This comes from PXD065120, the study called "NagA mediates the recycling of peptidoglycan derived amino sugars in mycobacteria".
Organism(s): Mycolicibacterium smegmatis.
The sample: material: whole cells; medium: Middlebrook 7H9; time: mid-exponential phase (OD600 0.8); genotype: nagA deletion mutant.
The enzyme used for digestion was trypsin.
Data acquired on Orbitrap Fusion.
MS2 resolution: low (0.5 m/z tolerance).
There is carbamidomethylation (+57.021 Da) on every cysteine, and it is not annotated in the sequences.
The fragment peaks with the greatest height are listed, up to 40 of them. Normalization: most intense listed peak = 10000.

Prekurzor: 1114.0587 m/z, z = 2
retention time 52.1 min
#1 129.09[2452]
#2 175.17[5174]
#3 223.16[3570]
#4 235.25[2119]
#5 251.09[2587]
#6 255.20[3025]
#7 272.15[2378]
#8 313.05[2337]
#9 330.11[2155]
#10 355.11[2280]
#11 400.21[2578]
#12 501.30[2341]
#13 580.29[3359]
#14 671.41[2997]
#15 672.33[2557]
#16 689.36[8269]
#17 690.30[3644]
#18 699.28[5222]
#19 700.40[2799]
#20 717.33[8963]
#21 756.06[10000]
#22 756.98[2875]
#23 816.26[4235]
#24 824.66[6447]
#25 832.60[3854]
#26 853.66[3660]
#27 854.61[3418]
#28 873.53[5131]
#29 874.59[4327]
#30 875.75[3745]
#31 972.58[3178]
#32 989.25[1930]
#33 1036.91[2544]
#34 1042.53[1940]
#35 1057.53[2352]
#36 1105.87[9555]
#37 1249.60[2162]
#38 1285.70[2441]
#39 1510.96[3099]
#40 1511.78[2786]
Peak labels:
756.06	y15^2+
717.33	b6
689.36	a6
824.66	y16^2+
699.28	b6-H2O
175.17	y1
873.53	y8
223.16	a2
580.29	b5
972.58	y9
1510.96	y15
255.20	y2-NH3
700.40	b6-H2O isotope
1511.78	y15 isotope
251.09	b2
400.21	y3
1285.70	y12
272.15	y2
501.30	y4
989.25	y19^2+
Match: SYLDTHPGANQAVSTALTQPR [firm, 99%]
Mods: none | Elemental formula: C95H151N29O33 | Precursor mass error: -0.0 ppm | Cleavages seen: 10 of 20 | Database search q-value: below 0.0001 | Source protein: Haemophore haem-binding domain-containing protein (MSMEG_6579, A0R6K3) | Taxon: Mycolicibacterium smegmatis | Measured neutral mass: 2226.103 Da